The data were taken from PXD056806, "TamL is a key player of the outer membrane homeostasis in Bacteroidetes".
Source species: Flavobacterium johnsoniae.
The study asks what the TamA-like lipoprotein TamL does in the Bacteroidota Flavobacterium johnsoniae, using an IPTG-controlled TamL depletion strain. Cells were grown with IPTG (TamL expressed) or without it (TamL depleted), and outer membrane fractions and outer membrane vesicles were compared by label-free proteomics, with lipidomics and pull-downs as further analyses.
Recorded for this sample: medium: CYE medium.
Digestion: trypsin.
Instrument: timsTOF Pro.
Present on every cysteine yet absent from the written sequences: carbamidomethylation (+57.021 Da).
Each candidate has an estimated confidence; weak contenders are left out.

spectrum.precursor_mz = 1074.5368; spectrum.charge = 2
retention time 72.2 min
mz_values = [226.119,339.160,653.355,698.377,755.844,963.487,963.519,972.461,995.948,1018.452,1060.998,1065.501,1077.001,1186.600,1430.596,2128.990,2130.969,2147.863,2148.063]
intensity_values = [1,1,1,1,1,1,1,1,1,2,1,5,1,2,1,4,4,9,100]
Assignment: DGNKLVAENMIPFEEINSK (prob. 0.60); or anything else (prob. 0.40)
Fragment annotation: y8 (963.487) | b7 (698.377) | prec (2148.063)